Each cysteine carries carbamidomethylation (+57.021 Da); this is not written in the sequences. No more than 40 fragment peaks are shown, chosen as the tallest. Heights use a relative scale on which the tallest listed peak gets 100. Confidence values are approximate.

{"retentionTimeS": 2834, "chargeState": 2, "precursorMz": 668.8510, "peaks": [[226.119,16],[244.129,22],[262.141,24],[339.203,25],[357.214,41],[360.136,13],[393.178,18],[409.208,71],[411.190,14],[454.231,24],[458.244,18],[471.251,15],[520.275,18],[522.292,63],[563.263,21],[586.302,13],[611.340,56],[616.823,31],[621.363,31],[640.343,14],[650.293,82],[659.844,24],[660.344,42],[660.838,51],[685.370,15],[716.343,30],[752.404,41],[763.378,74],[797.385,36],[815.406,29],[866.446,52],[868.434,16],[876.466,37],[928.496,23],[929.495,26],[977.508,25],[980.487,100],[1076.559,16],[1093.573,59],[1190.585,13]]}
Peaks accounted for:
| m/z | ion |
|---|---|
| 262.141 | y2 +DK |
| 409.208 | y3 +F |
| 522.292 | y4 +L |
| 621.363 | y5 +V |
| 752.404 | y6 +M |
| 866.446 | y7 +N |
| 980.487 | y8 +N |
| 1093.573 | y9 +L |
| 611.340 | y10++ +K |
| 244.129 | b2 +DK |
| 357.214 | b3 +L |
| 471.251 | b4 +N |
| 716.343 | b6 +NM |
| 815.406 | b7 +V |
| 928.496 | b8 +L |
| 1190.585 | b10 +FD |
| 1076.559 | y9-NH3 |
| 226.119 | b2-H2O |
| 339.203 | b3-H2O |
| 454.231 | b4-NH3 |
| 659.844 | prec-H2O++ |
| 660.344 | prec-NH3++ |
| 360.136 | int(NNM) |
| 458.244 | int(NMVL) |
| 929.495 | b8 isotope |
Best hit: DKLNNMVLFDK
Reliability: 0.99
Competing matches: none found
PTMs: none | Precursor mass error: +1.3 ppm | Bond coverage: 10 of 10 | Neutral mass: 1335.687 Da

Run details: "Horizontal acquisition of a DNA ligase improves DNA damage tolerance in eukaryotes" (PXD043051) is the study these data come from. Sample from Adineta vaga. The sample: material: whole animal soluble protein extract. Proteins were cut into peptides with trypsin. Measured on timsTOF Pro.